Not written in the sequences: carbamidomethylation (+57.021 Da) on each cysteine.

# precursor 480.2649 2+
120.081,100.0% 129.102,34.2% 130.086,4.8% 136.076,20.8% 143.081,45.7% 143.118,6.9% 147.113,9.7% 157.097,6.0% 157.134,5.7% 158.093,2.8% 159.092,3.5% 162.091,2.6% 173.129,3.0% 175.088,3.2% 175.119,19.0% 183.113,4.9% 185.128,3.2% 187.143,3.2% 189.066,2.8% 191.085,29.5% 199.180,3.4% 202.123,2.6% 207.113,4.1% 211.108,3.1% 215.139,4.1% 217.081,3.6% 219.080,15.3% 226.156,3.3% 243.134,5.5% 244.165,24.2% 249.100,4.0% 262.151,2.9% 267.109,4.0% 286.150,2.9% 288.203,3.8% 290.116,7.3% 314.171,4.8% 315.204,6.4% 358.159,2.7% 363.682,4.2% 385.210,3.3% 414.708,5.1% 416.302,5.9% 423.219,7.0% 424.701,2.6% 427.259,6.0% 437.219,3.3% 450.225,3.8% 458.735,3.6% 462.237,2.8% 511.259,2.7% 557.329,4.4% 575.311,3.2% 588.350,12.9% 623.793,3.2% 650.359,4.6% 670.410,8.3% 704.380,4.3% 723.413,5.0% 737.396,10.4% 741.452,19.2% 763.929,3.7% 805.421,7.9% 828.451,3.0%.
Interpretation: SMALELAPK [very high, 99%]
Modifications: none; Mass error: -0.5 ppm; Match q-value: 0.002; Residues whose order the peaks leave open: S1-M2, E5-L6
Fragment assignments: y1-H2O (129.102), y1-NH3 (130.086), y1 (147.113), a2 (191.085), b2 (219.080), y2-H2O (226.156), y2 (244.165), b3 (290.116), int. ALE (314.171), y3 (315.204), int. ALEL (427.259), y5 (557.329), y6 (670.410), y7 (741.452)

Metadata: Protease used: trypsin. Note that the instrument was Q Exactive HF.